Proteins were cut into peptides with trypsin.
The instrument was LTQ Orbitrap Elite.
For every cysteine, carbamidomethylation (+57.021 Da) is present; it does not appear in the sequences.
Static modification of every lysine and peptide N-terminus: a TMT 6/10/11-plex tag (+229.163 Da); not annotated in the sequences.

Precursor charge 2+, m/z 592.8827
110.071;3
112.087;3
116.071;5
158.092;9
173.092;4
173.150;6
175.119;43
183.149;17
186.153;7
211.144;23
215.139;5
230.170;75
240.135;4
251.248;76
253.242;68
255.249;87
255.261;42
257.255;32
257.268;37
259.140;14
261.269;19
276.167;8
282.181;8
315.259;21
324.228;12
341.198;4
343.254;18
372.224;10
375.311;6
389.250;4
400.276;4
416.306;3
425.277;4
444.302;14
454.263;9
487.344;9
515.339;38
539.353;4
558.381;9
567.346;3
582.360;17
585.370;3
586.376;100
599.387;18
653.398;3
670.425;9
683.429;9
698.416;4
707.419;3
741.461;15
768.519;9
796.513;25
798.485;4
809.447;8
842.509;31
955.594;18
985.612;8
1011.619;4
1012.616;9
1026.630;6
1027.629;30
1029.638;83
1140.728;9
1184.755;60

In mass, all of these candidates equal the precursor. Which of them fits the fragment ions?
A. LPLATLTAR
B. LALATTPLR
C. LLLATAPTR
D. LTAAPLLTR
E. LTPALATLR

The peptide is LTAAPLLTR (D). Count the b and y ions that match: 3 for A, 3 for B, 4 for C, 13 for D and 7 for E.

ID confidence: high, 99%
Ion assignments: y1 = 175.119; y2 = 276.167; y3 = 389.250; y5 = 599.387; y6 = 670.425; y7 = 741.461; y8 = 842.509; b1 = 343.254; b2 = 444.302; b3 = 515.339; b4 = 586.376; b5 = 683.429; b6 = 796.513; y1-NH3 = 158.092; y2-NH3 = 259.140; y3-NH3 = 372.224; y5-NH3 = 582.360; y6-NH3 = 653.398; a1 = 315.259; a2 = 416.306; a3 = 487.344; a4 = 558.381; a6 = 768.519; prec = 1184.755; AAP internal = 240.135; APL internal = 282.181; PLL internal = 324.228; PLLT internal = 425.277; imm. R-NH3 = 112.087; intact tag = 230.170